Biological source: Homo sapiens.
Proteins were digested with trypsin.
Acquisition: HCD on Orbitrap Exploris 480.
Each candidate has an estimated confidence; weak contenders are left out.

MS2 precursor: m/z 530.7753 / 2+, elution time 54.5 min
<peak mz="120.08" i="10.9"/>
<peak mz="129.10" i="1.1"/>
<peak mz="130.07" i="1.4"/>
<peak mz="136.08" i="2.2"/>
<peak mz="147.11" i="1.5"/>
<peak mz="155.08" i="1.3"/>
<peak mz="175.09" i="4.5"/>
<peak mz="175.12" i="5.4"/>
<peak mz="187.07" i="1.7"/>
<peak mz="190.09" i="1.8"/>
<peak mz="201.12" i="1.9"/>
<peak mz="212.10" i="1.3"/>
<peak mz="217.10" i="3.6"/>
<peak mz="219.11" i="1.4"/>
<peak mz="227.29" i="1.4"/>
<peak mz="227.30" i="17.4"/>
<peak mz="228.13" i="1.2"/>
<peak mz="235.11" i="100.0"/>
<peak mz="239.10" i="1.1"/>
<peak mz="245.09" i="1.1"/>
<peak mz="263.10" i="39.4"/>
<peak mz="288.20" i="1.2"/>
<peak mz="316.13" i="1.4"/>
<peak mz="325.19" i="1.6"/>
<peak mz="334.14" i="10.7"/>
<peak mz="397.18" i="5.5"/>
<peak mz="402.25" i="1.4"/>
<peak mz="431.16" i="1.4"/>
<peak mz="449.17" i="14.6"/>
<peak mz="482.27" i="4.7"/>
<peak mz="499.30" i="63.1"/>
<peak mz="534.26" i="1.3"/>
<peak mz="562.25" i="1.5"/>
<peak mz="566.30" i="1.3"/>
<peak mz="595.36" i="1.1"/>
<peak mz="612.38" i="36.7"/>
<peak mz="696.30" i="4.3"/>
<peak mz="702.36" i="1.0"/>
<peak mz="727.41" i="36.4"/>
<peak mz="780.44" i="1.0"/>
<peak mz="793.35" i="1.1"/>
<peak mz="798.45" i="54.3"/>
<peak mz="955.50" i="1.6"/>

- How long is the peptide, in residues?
  Its length is 9 residues.

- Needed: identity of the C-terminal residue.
  R, that is, arginine.

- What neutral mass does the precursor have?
  1059.536 Da, calculated as (m/z − 1.00728) × 2.

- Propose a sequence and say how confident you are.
  DFADIPNLR
Chance of being right: 99%

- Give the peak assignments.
  120.08 Imm-F, 175.12 y1, 187.07 int. AD, 212.10 int. PN, 219.11 int. FA, 228.13 int. NL, 235.11 a2, 245.09 b2-H2O, 263.10 b2, 288.20 y2, 316.13 b3-H2O, 325.19 int. IPN, 334.14 b3, 402.25 y3, 431.16 b4-H2O, 449.17 b4, 482.27 y4-NH3, 499.30 y4, 534.26 a5, 562.25 b5, 595.36 y5-NH3, 612.38 y5, 727.41 y6, 780.44 y7-H2O, 798.45 y7

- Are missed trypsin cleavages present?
  No.

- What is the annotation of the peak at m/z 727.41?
  mz=727.41; ion=y6; description=the last 6 residues (DIPNLR), charge 1+

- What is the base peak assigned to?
  The peak at m/z 235.11 comes from a2, that is, the first 2 residues (DF), charge 1+, minus CO.

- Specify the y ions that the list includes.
  y1, y2, y3, y4, y5, y6 and y7.